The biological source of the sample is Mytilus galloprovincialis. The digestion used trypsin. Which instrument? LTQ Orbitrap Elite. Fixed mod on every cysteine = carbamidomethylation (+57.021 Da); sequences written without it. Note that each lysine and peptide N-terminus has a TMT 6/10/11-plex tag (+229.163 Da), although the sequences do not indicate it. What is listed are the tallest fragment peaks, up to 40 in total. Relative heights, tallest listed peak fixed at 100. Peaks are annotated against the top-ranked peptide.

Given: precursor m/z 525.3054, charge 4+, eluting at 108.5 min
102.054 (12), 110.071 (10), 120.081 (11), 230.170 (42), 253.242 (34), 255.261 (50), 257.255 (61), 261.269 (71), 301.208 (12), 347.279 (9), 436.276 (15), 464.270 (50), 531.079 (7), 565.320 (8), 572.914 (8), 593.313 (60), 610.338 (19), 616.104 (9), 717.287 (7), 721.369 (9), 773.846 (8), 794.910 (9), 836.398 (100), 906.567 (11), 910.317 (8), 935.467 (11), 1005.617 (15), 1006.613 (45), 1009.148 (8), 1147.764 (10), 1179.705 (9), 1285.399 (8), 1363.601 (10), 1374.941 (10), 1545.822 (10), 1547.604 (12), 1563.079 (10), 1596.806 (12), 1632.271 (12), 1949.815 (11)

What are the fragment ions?
836.398  b5+
593.313  b3+
464.270  b2+
230.170  whole tag
436.276  a2+
102.054  Imm-E
301.208  b1+
935.467  b6+
721.369  b4+
565.320  a3+

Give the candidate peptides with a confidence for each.
* AYEQDVTESLKK (secure)

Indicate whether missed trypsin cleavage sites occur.
1, after K11.